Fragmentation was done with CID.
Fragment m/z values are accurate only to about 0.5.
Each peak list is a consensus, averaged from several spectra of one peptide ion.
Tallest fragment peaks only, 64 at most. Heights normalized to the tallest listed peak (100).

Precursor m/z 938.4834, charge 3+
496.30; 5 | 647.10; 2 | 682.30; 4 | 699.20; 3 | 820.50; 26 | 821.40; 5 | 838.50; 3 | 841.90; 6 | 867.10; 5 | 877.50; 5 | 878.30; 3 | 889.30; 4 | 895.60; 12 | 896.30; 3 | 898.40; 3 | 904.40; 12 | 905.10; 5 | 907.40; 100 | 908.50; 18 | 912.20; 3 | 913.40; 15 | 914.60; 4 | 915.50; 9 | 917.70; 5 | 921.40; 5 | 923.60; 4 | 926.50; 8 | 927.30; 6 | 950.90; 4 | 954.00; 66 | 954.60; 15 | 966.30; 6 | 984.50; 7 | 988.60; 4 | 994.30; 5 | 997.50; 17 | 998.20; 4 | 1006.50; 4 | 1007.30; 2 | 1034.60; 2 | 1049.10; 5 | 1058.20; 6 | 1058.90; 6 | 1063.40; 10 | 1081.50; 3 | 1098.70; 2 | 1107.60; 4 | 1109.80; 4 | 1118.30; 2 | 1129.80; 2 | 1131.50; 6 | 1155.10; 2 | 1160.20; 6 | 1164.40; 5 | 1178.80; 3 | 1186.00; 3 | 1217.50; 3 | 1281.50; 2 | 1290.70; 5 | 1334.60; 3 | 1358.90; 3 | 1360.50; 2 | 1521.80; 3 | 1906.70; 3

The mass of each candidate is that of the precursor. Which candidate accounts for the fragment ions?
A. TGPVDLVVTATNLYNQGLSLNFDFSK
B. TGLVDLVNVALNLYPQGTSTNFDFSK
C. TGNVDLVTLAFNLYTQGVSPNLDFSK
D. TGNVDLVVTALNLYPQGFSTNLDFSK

TGNVDLVTLAFNLYTQGVSPNLDFSK, choice C. In terms of matched b and y ions, the counts are 5 for A, 4 for B, 19 for C and 5 for D.

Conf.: 99%
Labelled peaks: {"y4": 496.30, "y7": 820.50, "y8": 907.40, "y9": 1006.50, "y10": 1063.40, "y15++": 841.90, "y16++": 915.50, "y17++": 950.90, "y19++": 1058.20, "y20++": 1107.60, "b7": 699.20, "b9": 913.40, "b10": 984.50, "b11": 1131.50, "b14": 1521.80, "b17++": 904.40, "b18++": 954.00, "b19++": 997.50, "b24++": 1290.70, "y8-H2O": 889.30, "b7-NH3": 682.30, "b17-H2O++ or b9-H2O": 895.60, "y7 13C": 821.40, "y8 13C": 908.50, "b9 13C": 914.60}